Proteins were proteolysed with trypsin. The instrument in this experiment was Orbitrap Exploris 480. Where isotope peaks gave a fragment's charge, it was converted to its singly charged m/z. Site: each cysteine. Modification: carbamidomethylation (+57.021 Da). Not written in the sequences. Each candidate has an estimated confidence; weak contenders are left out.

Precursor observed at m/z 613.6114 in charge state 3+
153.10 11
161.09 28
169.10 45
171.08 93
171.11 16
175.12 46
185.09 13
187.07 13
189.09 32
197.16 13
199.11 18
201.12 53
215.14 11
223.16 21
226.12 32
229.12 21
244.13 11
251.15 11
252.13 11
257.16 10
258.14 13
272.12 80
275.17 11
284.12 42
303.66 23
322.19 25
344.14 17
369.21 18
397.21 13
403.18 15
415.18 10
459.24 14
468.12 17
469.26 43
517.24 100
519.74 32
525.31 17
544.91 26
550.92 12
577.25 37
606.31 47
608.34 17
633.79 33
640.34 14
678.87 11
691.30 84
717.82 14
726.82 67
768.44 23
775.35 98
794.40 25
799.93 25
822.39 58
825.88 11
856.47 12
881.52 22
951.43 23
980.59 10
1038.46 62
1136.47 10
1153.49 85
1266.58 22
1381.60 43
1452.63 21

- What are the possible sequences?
    STTPAN[Deamidated]LDSESEHFFR (prob. 99%)

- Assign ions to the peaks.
  y13+++ = 517.24, y13++ = 775.35, b2-H2O+ = 171.08, y9+ = 1153.49, y11++ = 691.30, b3-H2O+ = 272.12, y12++ = 726.82, y8+ = 1038.46, y6+ = 822.39, N[Deamidated]L-CO internal = 201.12, y4+ = 606.31, y1+ = 175.12, PA internal = 169.10, y3+ = 469.26, y11+ = 1381.60, PAN[Deamidated] internal = 284.12, y9++ = 577.25, y10++ = 633.79, b2+ = 189.09, y8++ = 519.74, a2+ = 161.09, y2+ = 322.19, y7+ = 951.43, y4++ = 303.66, y10+ = 1266.58, N[Deamidated]L internal = 229.12, y12+ = 1452.63, TP internal = 199.11, N[Deamidated]LD internal = 344.14, TP-CO internal = 171.11, y6-NH3++ = 403.18, y12-H2O++ = 717.82, PAN[Deamidated]L internal = 397.21, AN[Deamidated] internal = 187.07, y14+++ = 550.92, y14++ = 825.88, y9-NH3+ = 1136.47, AN[Deamidated]LD internal = 415.18